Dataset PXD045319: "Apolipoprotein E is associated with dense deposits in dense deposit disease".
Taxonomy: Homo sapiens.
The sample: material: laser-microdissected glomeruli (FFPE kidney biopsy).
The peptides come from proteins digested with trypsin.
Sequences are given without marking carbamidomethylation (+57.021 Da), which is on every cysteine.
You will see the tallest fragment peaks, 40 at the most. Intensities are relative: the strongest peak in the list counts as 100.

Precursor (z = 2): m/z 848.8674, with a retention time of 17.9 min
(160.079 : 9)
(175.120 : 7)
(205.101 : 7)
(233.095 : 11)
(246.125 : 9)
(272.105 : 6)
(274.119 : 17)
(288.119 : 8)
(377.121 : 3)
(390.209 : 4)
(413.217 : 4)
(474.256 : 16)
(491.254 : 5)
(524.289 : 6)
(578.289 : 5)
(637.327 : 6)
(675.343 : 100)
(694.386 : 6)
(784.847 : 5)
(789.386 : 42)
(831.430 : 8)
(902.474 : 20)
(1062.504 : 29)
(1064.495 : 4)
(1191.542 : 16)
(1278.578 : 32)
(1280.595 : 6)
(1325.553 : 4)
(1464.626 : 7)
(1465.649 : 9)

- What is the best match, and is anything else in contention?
  MTGESECLNPSTQSR
Reliability: high

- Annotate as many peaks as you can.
  175.120: y1, 205.101: a2, 233.095: b2, 272.105: b3-H2O, 288.119: TGE internal, 390.209: y3, 491.254: y4, 578.289: y5, 675.343: y6, 789.386: y7, 902.474: y8, 1062.504: y9, 1191.542: y10, 1278.578: y11, 1464.626: y13

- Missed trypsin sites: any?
  Missed cleavages: none.

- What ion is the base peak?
  At m/z 675.343: y6, corresponding to the last 6 residues (PSTQSR), charge 1+.

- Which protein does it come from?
  STE20-like serine/threonine-protein kinase (SLK, Q9H2G2), residues 1206 to 1220.

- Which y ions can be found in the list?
  y1, y3, y4, y5, y6, y7, y8, y9, y10, y11 and y13.